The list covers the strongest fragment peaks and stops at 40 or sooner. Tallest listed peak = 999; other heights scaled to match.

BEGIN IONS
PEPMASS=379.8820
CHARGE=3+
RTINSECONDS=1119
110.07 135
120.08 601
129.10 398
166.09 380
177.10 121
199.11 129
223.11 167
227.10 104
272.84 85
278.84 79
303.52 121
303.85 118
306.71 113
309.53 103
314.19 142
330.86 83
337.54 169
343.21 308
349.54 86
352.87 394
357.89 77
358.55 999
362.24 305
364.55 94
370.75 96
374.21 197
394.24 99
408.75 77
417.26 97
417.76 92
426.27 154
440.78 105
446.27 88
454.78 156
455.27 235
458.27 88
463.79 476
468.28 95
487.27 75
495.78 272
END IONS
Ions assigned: 166.09 (y1), 223.11 (y2), 394.24 (b6(2+)), 458.27 (b7(2+)), 358.55 (precursor-CH4SO(3+)), 374.21 (precursor-NH3(3+)), 120.08 (imm(F))
Leading candidate: RRKAM[Oxidation]KQGF 0.90
Modifications: oxidation on M5; Chemical formula: C48H84N18O12S; Calculated monoisotopic mass: 1136.6237 Da; Error: +0.4 ppm; Cleavages seen: 3 of 8; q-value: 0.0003; Protein: Septin-9 (SEPTIN9, Q9UHD8); Organism: Homo sapiens; Neutral mass: 1136.624 Da; Order not shown by the fragments: R1-K6

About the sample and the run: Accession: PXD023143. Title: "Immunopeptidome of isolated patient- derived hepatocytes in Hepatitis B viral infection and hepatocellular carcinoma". Material from Homo sapiens was analysed. Experimental condition: extract: HLA-I bound peptides (immunoprecipitation). No protease was added before measurement. Note that the data were acquired on Orbitrap Fusion Lumos with HCD fragmentation.